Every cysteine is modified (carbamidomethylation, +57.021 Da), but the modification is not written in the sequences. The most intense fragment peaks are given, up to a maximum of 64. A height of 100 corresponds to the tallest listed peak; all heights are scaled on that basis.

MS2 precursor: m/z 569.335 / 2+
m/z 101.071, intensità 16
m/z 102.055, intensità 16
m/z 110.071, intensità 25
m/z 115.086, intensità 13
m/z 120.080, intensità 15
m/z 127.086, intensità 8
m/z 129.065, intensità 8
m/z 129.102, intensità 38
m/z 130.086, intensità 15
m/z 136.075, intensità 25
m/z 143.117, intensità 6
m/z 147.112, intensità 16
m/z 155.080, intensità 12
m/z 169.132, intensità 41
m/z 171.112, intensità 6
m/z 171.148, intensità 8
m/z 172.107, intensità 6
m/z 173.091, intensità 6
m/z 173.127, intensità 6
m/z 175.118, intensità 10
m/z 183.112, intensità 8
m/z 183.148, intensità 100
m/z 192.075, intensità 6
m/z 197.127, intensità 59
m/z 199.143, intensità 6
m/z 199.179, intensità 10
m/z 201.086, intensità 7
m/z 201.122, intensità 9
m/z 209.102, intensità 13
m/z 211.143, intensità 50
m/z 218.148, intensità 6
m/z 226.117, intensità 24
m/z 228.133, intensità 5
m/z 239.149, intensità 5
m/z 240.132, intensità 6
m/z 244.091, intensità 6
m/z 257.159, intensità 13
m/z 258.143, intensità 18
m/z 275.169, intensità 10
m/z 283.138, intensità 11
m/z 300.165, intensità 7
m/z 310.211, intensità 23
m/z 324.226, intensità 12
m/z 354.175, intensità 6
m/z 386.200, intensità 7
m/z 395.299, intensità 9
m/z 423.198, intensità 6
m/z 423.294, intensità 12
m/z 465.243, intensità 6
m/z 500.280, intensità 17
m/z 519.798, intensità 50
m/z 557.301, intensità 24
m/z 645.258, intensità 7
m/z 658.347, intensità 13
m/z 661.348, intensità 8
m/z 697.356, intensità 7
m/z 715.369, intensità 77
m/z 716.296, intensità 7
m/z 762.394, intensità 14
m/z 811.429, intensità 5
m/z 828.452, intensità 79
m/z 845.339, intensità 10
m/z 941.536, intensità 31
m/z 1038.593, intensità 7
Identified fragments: 147.11 is y1 +K, 275.17 is y2 +Q, 500.28 is y4 +PQ, 557.30 is y5 +G, 658.35 is y6 +T, 715.37 is y7 +G, 828.45 is y8 +I, 941.54 is y9 +I, 1038.59 is y10 +P, 519.80 is y10^2, 197.13 is b2 +VP, 310.21 is b3 +I, 423.29 is b4 +I, 129.10 is y1-H2O, 130.09 is y1-NH3, 257.16 is y2-H2O, 258.14 is y2-NH3, 386.20 is y3-NH3, 697.36 is y7-H2O, 811.43 is y8-NH3, 169.13 is a2, 395.30 is a4, 127.09 is int. GP-CO, 143.12 is int. IG-CO, 155.08 is int. GP, 171.11 is int. IG, 183.15 is int. PI-CO, 211.14 is int. PI, 226.12 is int. PQ, 283.14 is int. GPQ, 324.23 is int. PII, 354.18 is int. PQQ, 101.07 is Imm-Q
Putative peptide: VPIIGTGPQQK
Match confidence: 99%
Modifications: none
Elemental formula: C51H88N14O15
Share of listed intensity explained: 74%
Bond coverage: 9 of 10
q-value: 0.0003
Species: Brugia malayi
Measured neutral mass: 1136.655 Da

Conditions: Species sampled: Brugia malayi. Experimental condition: material: microfilariae; time: microfilariae; treatment: PNGase F deglycosylation in 18O water; extract: total tryptic peptides (no enrichment). Cleavage enzyme: trypsin. The fragmentation method was HCD, and the measurements were made on Q Exactive.